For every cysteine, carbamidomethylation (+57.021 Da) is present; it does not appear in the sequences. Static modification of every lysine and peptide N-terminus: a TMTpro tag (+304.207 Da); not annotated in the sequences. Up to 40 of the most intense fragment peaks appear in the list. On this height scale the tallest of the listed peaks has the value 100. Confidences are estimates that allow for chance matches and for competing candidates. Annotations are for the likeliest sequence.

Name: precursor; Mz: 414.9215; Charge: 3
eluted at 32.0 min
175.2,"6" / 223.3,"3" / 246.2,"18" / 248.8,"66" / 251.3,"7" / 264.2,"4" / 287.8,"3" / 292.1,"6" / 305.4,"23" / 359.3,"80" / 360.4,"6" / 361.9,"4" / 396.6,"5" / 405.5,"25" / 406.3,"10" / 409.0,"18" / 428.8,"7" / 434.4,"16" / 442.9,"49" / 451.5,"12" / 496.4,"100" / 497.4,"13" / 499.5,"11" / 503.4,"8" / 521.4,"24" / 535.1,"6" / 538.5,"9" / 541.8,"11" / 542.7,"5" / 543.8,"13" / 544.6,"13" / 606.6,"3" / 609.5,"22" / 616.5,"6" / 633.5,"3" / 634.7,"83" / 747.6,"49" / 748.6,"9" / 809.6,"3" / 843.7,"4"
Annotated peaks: 175.2 y1+, 246.2 y2+, 248.8 y4++, 305.4 y5++, 359.3 y3+, 360.4 y3+ iso1, 361.9 y6++, 405.5 y7++, 409.0 parent-H2O+++, 434.4 b1+, 442.9 b5++, 496.4 y4+, 497.4 y4+ iso1, 499.5 b6++, 503.4 b2-H2O+, 521.4 b2+, 535.1 b7++, 606.6 a3+, 609.5 y5+, 616.5 b3-H2O+, 634.7 b3+, 747.6 b4+, 748.6 b4+ iso1, 809.6 y7+
Possible peptides:
1. ESLLHLAR - 99%
Modified residues: only the fixed ones
Formula: C49[13C]7H96N14[15N]2O15
Theoretical neutral mass: 1241.7417 Da
Mass error: +0.8 ppm
Bonds covered: 7 of 7
Protein: EF-hand calcium-binding domain-containing protein 4B (CRACR2A, Q9BSW2)
Position in protein: 697-704
Observed mass: 1241.743 Da

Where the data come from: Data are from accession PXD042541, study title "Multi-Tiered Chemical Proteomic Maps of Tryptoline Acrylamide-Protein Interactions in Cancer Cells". Species: Homo sapiens. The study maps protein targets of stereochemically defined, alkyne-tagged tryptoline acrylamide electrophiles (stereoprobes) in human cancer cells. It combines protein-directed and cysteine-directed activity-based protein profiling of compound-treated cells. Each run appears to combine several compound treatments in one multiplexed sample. Sample conditions: strain: Ramos; material: cells. The proteins had been digested by trypsin. Method used for fragmentation: CID. Fragment tolerance: 0.5 m/z.